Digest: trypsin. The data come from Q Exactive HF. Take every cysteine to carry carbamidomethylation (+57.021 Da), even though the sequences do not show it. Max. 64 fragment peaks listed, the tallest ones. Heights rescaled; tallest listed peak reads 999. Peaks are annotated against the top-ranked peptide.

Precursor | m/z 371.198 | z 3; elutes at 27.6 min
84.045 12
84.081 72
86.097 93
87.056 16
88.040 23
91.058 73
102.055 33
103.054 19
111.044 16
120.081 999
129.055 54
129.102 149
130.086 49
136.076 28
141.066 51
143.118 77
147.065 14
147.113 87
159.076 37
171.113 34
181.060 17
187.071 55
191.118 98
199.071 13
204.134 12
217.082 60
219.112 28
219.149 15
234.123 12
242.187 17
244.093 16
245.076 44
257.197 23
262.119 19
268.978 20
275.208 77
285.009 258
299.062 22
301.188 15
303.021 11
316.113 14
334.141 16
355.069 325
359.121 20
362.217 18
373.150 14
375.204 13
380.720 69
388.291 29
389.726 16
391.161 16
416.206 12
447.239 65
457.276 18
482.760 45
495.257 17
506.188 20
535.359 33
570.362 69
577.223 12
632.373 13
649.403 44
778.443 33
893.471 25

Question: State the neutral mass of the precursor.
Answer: Neutral mass: 1110.572 Da; formula: (m/z − 1.00728) × 3.

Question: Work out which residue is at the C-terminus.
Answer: That is lysine (K).

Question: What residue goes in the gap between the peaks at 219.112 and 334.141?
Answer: Here the gap is 115.029, a match for aspartate (D) with its residue mass of 115.027.

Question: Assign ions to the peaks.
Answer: 120.08 = immonium F, 129.10 = y1-H2O, 191.12 = a2, 86.10 = immonium L/I, 147.11 = y1, 84.08 = immonium K-NH3, 380.72 = y6-H2O^2, 447.24 = y7^2, 217.08 = internal DE-CO, 187.07 = internal AD, 130.09 = y1-NH3, 482.76 = y8^2, 245.08 = internal DE, 649.40 = y5, 159.08 = internal AD-CO, 535.36 = y4, 102.06 = immonium E, 778.44 = y6, 388.29 = y3, 219.11 = b2, 893.47 = y7, 88.04 = immonium D, 506.19 = internal DENF, 359.12 = internal DEN, 262.12 = internal NF, 242.19 = y2-H2O, 244.09 = internal EN, 389.73 = y6^2, 391.16 = internal ENF, 334.14 = b3, 87.06 = immonium N, 373.15 = internal ENF-H2O, 316.11 = internal ADE, 632.37 = y5-NH3, 84.05 = immonium E-H2O, 577.22 = b5, 234.12 = internal NF-CO

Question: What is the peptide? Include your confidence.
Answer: FADENFKLK, very high, 98%